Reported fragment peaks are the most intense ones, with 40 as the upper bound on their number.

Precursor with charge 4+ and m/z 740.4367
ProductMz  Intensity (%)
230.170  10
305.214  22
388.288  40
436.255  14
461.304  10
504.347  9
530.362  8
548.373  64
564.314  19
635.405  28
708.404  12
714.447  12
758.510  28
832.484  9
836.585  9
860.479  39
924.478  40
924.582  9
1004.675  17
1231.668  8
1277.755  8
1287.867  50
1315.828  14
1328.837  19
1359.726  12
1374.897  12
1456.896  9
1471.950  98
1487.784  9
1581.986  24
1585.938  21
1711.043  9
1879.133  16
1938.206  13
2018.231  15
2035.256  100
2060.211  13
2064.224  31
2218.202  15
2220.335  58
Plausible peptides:
#1 SEGM[Oxidation]AK[TMTpro]PPLQQPSPK[TMTpro]PIPK[TMTpro]: 0.99
Modified residues: oxidation on M4, a TMTpro tag on K6, a TMTpro tag on K15 and a TMTpro tag on K19
Calculated mass: 2957.7194 Da
Mass error: -0.6 ppm
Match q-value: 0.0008
Protein's organism: Rattus norvegicus
Residues the ladder does not order: S1-K6, P8-L9, P14-K15, P16-I17, P18-K19
Ions assigned: whole tag (305.214), internal PPLQ (436.255), internal AK[TMTpro] (504.347), y2-H2O (530.362), y2 (548.373), internal PPLQQ (564.314), internal GM[Oxidation]AK[TMTpro] (708.404), internal PSPK[TMTpro] (714.447), y4 (758.510), b6-CH4SO (860.479), b6 (924.478), internal PSPK[TMTpro]PI (924.582), b9 (1231.668), y6 (1287.867), b10 (1359.726), y7 (1374.897), y8 (1471.950), b11 (1487.784), y9-H2O (1581.986), y10-NH3 (1711.043), y12 (1938.206), y13-NH3 (2018.231), y13 (2035.256)

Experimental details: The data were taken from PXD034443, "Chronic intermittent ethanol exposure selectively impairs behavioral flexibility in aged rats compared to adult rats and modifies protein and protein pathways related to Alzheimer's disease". The material is from Rattus norvegicus. Sample conditions: material: hippocampus; time: young adult (8 weeks old at start); tmt mix: ethanol gavage and water gavage rats; fraction: 9. Enzyme used for proteolysis: trypsin. The mass spectrometer used for acquisition was Q Exactive HF.